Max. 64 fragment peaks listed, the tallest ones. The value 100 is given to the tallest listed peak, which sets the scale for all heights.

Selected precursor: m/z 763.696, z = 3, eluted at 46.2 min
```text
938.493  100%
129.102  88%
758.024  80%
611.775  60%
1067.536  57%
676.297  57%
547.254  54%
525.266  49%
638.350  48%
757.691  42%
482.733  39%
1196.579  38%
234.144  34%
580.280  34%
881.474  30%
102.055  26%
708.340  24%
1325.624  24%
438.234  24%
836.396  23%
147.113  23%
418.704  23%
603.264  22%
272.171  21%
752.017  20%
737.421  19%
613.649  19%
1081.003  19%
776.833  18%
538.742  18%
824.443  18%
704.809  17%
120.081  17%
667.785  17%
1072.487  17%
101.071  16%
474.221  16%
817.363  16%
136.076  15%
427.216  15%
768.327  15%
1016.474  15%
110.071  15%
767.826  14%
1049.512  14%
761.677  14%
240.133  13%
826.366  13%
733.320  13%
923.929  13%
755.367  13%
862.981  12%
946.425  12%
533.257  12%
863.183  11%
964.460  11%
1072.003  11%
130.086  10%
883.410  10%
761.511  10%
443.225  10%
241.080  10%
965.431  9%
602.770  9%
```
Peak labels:
mz,ion
938.493,y10
129.102,y1-H2O
758.024,prec-NH3+++
611.775,b10++
1067.536,y11
676.297,b11++
547.254,b9++
525.266,y5
638.350,y6
757.691,prec-H2O+++
482.733,b8++
1196.579,y12
234.144,y2
580.280,b5
881.474,y9
102.055,imm(E)
708.340,b6
1325.624,y13
438.234,y4
836.396,b7
147.113,y1
418.704,b7++
603.264,b10-NH3++
737.421,y7
776.833,b14++
538.742,b9-NH3++
824.443,y8
704.809,b12++
120.081,imm(F)
667.785,b11-NH3++
1072.487,y20-NH3++
101.071,imm(Q)
474.221,b8-NH3++
817.363,b15-H2O++
768.327,b14-NH3++
1016.474,y19++
110.071,imm(H)
767.826,b14-H2O++
240.133,b2-H2O
826.366,b15++
733.320,b13++
923.929,y17++
946.425,b18-NH3++
964.460,b8
130.086,y1-NH3
443.225,b4
602.770,b10-H2O++
Call: KQ(deam)GQHQQQEEEGGSVLSGFSK
Confidence in the match: more likely than not
Also possible: KQGQ(deam)HQQQEEEGGSVLSGFSK, less likely
Precursor neutral mass: 2288.066 Da

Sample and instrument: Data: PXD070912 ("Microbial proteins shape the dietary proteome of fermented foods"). Sample details: material: tempeh; extract: SDS lysate, S-Trap tryptic peptides. Proteins were cut into peptides with trypsin. The instrument in this experiment was Orbitrap Exploris 480; ions were fragmented by HCD.